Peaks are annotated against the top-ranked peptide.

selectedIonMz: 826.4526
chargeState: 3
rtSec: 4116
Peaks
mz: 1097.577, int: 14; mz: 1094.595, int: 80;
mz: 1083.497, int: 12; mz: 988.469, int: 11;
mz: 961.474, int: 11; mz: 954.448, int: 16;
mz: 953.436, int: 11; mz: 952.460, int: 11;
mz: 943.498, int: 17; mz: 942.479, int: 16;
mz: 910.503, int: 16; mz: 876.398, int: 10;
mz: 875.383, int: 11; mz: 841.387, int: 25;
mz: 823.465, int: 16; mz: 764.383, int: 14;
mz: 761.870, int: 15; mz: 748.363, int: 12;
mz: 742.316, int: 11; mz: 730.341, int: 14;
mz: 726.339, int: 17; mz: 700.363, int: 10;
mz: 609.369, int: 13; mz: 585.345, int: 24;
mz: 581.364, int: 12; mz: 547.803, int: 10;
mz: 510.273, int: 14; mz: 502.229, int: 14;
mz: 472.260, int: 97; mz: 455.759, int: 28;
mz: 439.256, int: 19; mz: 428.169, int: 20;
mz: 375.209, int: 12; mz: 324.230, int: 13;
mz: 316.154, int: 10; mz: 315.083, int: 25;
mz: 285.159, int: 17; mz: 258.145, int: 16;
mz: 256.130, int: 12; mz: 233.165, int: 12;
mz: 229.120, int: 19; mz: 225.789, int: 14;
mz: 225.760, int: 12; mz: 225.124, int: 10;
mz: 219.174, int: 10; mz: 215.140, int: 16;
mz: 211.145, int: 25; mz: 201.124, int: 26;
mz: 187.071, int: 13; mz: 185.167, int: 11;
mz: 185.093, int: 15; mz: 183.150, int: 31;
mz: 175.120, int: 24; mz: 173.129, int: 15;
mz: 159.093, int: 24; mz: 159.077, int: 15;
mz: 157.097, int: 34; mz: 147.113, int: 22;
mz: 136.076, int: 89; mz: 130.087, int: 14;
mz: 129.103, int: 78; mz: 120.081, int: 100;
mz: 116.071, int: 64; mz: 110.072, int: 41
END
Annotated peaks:
147.11: y1 +K
375.21: y3 +PM
472.26: y4 +P
585.35: y5 +L
700.36: y6 +D
910.50: y8 +PL
455.76: y8^2
1094.60: y10 +PS
547.80: y10^2
157.10: b2 +GV
285.16: b3 +Q
130.09: y1-17
129.10: a2
324.23: PLL internal
439.26: PLLD internal
136.08: Imm-Y
Candidate: GVQPLLDAVVDYLPSPLDLPPMK
Conf.: probable
PTMs: none
Formula: C115H185N25O33S
Calculated mass: 2476.3287 Da
Matched intensity: 39%
Cleavages seen: 9 of 22
Residues whose order the peaks leave open: G1-V2, P4-L13, P14-S15, P16-L17, P21-M22

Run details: Species sampled: Triticum aestivum. Recorded for this sample: material: protoplasts; genotype: transient expression of TaSGT1-GFP; treatment: bait TaSGT1-GFP; time: 16 h after transfection; extract: immunoprecipitation eluate. Peptides were generated by digestion with trypsin. Tandem mass spectra were obtained by HCD.